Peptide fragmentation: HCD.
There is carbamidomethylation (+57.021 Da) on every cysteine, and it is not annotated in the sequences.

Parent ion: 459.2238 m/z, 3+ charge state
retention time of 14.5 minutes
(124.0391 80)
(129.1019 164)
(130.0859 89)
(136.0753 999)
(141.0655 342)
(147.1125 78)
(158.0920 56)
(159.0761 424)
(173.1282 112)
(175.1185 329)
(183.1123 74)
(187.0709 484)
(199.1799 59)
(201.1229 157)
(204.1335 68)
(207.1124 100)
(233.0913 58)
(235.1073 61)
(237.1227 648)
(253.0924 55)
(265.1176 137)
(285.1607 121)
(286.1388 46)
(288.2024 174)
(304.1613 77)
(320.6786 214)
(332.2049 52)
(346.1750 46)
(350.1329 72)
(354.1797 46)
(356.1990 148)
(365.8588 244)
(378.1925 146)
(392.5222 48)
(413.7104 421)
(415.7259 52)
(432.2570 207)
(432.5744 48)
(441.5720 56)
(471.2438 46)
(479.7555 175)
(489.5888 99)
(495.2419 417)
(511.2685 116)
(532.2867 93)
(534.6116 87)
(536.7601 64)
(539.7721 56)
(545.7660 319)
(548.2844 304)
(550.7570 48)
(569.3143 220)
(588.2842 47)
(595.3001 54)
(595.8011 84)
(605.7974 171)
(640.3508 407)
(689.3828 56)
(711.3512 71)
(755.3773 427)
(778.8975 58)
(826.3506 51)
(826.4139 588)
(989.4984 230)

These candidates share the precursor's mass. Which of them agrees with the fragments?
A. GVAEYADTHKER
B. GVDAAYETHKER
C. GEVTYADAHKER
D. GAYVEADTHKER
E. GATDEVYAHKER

Option C. Matched ions (b and y): 6 for A, 6 for B, 17 for C, 6 for D and 8 for E.

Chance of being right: 99%
What each peak is:
136.0753,imm Y
158.0920,y1-NH3
159.0761,a2
173.1282,internal-VT-CO
175.1185,y1
183.1123,internal-VT-H2O
187.0709,b2
201.1229,internal-VT
207.1124,internal-YA-CO
235.1073,internal-YA
237.1227,internal-TY-CO
265.1176,internal-TY
285.1607,y4^2+
286.1388,b3
304.1613,y2
320.6786,y5^2+
350.1329,internal-YAD
378.1925,y6^2+
413.7104,y7^2+
432.2570,y3
495.2419,y8^2+
536.7601,b10^2+
545.7660,y9^2+
569.3143,y4
595.3001,y10^2+
640.3508,y5
755.3773,y6
826.4139,y7